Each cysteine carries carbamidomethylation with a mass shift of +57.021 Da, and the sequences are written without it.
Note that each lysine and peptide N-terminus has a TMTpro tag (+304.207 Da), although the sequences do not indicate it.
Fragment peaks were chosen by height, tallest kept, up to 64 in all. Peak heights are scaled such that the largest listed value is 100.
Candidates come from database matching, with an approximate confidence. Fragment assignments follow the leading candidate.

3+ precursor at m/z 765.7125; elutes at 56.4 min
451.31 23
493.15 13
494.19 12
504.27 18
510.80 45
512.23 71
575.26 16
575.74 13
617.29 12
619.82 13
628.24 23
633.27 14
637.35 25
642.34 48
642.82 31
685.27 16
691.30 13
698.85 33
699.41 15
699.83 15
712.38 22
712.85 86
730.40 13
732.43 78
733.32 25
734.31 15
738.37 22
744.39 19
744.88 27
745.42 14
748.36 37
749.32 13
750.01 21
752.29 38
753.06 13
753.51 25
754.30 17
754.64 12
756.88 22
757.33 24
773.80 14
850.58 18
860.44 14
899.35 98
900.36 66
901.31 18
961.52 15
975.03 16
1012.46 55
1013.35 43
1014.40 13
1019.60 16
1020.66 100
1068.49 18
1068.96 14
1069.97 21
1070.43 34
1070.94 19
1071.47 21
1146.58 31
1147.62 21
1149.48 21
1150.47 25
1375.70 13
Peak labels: 899.35: y7 | 732.43: b4 | 900.36: y7 isotope | 1012.46: y8 | 642.34: b9 2+ | 1013.35: y8 isotope | 752.29: y6 | 698.85: b10 2+ | 1146.58: b8 | 733.32: b4 isotope | 1149.48: y9 | 1147.62: b8 isotope | 504.27: b2 | 961.52: b6 | 860.44: b5 | 633.27: b9-H2O 2+ | 493.15: y4 | 575.74: y9 2+ | 617.29: b3
Rank 1: AQLDQTGQHLFCVCGTR
Probability correct: 99%
Elemental formula: C90[13C]7H156N28[15N]2O30S2 | Precursor error: -2.8 ppm | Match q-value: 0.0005 | Protein match: Transducin beta-like protein 3 (TBL3, Q12788)

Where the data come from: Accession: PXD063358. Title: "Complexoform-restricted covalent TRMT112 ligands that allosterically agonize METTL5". The biological material was derived from Homo sapiens. Experimental condition: strain: Ramos; material: cells; extract: streptavidin enrichment of probe-labelled proteins (protein-directed ABPP); method: TMT multiplex, MS3, Orbitrap; multiplexed conditions: DMSO or competitors FWG-1A, FWG-1B, FWG-2A, FWG-2B (50 µM, 3 h) followed by alkyne probes FWG-3A, FWG-3B, FWG-4A, FWG-4B (10 µM, 1 h); fraction: 08. Digested with trypsin. Tandem mass spectra were obtained by CID. Fragment m/z values are accurate only to about 0.5.